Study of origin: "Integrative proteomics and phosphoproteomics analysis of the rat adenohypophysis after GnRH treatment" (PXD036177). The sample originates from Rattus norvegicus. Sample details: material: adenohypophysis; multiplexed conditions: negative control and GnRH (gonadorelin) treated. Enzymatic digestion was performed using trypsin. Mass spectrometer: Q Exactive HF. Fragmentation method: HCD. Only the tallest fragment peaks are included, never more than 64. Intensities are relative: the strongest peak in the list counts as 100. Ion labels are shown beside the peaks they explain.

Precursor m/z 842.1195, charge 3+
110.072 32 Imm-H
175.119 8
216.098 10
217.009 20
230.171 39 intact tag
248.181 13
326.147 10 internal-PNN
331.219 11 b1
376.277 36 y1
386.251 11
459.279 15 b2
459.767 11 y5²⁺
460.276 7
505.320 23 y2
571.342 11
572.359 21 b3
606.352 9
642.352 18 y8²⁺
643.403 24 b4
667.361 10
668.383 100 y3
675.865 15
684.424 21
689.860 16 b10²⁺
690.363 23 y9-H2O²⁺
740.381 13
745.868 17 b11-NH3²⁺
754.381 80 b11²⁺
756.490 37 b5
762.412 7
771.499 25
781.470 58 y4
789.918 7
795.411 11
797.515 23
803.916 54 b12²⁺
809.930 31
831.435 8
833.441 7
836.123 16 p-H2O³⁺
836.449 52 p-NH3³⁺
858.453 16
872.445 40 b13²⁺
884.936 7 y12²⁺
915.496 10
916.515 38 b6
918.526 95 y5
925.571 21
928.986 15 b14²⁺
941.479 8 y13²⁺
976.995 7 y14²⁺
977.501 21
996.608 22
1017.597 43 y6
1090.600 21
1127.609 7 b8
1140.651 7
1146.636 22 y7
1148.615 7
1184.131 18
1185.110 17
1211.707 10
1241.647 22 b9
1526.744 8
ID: [+229.1629]-TQIAIC[+57.0215]PNNHEVHIYEK[+229.1629], 0.99
Formula: C106[13C]8H180N28[15N]2O32S
Bond coverage: 15 of 16
From protein: Actin-related protein 2/3 complex subunit 1B (Arpc1b, O88656)
Location: 21-37
Organism: Rattus norvegicus
Precursor neutral mass: 2523.337 Da
Order taken from the database: P7-N8